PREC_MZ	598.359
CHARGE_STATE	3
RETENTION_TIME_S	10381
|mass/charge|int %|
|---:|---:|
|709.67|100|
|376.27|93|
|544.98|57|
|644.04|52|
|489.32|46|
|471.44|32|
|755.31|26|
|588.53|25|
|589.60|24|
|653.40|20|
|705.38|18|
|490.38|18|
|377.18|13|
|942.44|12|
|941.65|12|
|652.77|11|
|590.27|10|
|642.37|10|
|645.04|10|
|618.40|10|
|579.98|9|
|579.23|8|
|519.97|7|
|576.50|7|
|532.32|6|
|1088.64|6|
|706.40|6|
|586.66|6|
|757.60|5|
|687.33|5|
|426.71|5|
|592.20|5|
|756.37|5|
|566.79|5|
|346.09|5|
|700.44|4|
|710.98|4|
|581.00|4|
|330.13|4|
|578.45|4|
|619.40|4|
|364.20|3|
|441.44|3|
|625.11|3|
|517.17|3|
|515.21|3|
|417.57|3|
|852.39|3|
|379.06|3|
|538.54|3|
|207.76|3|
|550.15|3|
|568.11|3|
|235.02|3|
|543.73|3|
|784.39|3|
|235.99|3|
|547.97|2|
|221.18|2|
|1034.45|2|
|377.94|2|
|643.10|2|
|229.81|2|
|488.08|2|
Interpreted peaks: 376.27 [y1], 377.18 [y1 13C], 426.71 [y5^2], 471.44 [b6^2], 489.32 [y2], 490.38 [y2 13C], 519.97 [y6^2], 544.98 [b7^2], 576.50 [y7^2], 579.23 [b8-H2O^2], 588.53 [b8^2], 618.40 [y3], 619.40 [y3 13C], 642.37 [b4], 644.04 [b9-H2O^2], 652.77 [b9^2], 705.38 [y4], 706.40 [y4 13C], 709.67 [b10^2], 755.31 [b5], 756.37 [b5 13C], 852.39 [y5], 941.65 [b6], 1088.64 [b7]
ID: [TMT6plex]-DALLLWFSELK[TMT6plex], probability 99%
Molecular formula: C81[13C]8H139N15[15N]2O21
Matched intensity: 74%
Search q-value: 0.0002
Organism: Paratrimastix pyriformis
Neutral mass: 1792.055 Da
Order taken from the database: D1-L4

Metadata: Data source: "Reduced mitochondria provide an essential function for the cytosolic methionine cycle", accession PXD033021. Source organism: Paratrimastix pyriformis. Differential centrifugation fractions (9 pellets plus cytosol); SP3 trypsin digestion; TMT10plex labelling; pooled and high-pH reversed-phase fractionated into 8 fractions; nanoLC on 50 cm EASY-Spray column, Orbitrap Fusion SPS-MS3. Conditions of this sample: material: cells; tmt channels: differential centrifugation subcellular fractions (LOPIT). The protease here was trypsin. Acquisition: CID on Orbitrap Fusion. Fragment masses are of low resolution, good to about 0.5 m/z.